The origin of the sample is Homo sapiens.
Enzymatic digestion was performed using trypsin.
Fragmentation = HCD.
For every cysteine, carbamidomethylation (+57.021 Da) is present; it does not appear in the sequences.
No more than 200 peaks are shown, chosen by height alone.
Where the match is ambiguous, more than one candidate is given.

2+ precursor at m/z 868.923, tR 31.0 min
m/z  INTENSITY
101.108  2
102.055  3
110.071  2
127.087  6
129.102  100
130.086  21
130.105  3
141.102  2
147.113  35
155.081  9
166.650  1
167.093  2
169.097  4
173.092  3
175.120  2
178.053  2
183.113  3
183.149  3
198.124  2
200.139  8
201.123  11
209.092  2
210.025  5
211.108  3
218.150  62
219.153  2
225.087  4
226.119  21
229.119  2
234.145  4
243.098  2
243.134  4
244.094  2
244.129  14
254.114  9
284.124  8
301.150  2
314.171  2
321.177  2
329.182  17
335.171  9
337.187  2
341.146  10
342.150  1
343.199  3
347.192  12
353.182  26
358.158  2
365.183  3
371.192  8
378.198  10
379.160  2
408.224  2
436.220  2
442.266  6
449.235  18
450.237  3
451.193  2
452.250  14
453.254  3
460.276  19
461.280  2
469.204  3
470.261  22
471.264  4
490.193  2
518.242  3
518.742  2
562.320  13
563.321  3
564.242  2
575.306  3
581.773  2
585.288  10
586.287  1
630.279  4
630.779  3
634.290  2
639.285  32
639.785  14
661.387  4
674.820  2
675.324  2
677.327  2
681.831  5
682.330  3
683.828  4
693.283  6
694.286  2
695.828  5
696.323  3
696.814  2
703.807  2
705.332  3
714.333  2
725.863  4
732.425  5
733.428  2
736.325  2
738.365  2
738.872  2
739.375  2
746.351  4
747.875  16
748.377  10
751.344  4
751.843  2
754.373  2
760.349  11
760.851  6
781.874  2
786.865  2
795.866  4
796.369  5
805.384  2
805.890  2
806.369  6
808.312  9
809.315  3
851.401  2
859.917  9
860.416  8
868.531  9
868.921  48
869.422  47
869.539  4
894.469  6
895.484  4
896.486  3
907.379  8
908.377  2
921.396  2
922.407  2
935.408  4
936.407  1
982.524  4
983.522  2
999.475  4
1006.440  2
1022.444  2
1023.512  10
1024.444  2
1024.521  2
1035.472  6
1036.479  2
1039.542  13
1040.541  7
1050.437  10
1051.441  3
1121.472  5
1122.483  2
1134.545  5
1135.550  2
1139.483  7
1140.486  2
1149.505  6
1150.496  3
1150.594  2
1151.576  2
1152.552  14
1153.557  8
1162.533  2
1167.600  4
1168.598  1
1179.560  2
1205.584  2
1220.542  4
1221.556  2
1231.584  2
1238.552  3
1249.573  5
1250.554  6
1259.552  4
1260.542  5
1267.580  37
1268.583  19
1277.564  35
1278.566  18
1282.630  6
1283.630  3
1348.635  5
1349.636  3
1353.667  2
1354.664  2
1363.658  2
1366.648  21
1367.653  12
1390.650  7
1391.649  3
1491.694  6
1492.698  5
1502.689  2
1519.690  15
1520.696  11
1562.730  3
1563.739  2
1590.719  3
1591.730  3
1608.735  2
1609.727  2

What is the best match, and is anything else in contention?
(carb)-VEVVDEERYDIEAK (prob. 99%)

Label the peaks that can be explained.
- 101.108: immonium K
- 102.055: immonium E
- 129.102: y1-H2O
- 130.086: y1-NH3
- 130.105: y1-H2O iso1
- 147.113: y1
- 200.139: y2-H2O
- 201.123: y2-NH3
- 211.108: internal EV-H2O
- 218.150: y2
- 219.153: y2 iso1
- 229.119: internal EV
- 243.134: internal IE
- 244.129: a2
- 254.114: b2-H2O
- 314.171: internal VVD
- 329.182: y3-H2O
- 343.199: a3
- 347.192: y3
- 353.182: b3-H2O
- 358.158: internal DIE
- 371.192: b3
- 442.266: y4-H2O
- 452.250: b4-H2O
- 453.254: b4-H2O iso1
- 460.276: y4
- 461.280: y4 iso1
- 470.261: b4
- 471.264: b4 iso1
- 564.242: internal ERYD
- 575.306: y5
- 581.773: b9 2+
- 585.288: b5
- 586.287: b5 iso1
- 630.279: b10-H2O 2+
- 630.779: b10-H2O 2+ iso1
- 634.290: y10 2+
- 639.285: b10 2+
- 639.785: b10 2+ iso1
- 674.820: y11-H2O 2+
- 675.324: y11-H2O 2+ iso1
- 683.828: y11 2+
- 695.828: b11 2+
- 696.323: b11 2+ iso1
- 714.333: b6
- 738.365: y6
- 739.375: y6 iso1
- 751.344: b12-H2O 2+
- 751.843: b12-H2O 2+ iso1
- 760.349: b12 2+
- 760.851: b12 2+ iso1
- 786.865: b13-H2O 2+
- 795.866: b13 2+
- 796.369: b13 2+ iso1
- 859.917: prec-H2O 2+
- 860.416: prec-H2O 2+ iso1
- 868.921: prec 2+
- 869.422: prec 2+ iso1
- 894.469: y7
- 999.475: b8
- 1023.512: y8
- 1024.521: y8 iso1
- 1134.545: y9-H2O
- 1135.550: y9-H2O iso1
- 1152.552: y9
- 1153.557: y9 iso1
- 1162.533: b9
- 1249.573: y10-H2O
- 1250.554: y10-NH3
- 1259.552: b10-H2O
- 1260.542: b10-NH3
- 1267.580: y10
- 1268.583: y10 iso1
- 1277.564: b10
- 1278.566: b10 iso1
- 1348.635: y11-H2O
- 1349.636: y11-H2O iso1
- 1366.648: y11
- 1367.653: y11 iso1
- 1390.650: b11
- 1391.649: b11 iso1
- 1491.694: a12
- 1492.698: a12 iso1
- 1519.690: b12
- 1520.696: b12 iso1
- 1562.730: a13
- 1563.739: a13 iso1
- 1590.719: b13
- 1591.730: b13 iso1

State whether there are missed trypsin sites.
Yes, 1: after R8.

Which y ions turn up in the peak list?
y1, y2, y3, y4, y5, y6, y7, y8, y9, y10 and y11.